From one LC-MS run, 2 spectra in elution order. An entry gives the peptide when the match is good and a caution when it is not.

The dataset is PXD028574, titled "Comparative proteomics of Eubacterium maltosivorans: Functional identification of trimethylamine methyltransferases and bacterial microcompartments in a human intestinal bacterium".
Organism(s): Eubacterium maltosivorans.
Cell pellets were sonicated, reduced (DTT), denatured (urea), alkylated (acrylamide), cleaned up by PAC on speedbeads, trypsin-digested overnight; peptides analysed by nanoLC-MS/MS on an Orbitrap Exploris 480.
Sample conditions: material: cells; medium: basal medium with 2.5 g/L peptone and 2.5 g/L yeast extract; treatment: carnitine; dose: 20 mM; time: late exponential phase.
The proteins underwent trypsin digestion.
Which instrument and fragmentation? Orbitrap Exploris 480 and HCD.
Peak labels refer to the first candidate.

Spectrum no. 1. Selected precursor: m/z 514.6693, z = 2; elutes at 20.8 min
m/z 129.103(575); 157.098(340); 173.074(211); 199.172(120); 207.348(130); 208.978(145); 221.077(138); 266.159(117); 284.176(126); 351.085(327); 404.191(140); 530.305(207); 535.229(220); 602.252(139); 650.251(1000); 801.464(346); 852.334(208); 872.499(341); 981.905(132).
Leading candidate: unknown
Precursor neutral mass: 1027.324 Da

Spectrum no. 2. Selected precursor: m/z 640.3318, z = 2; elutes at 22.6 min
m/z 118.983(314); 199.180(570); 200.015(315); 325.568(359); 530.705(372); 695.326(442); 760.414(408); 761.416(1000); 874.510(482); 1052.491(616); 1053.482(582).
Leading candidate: unidentified
Precursor neutral mass: 1278.649 Da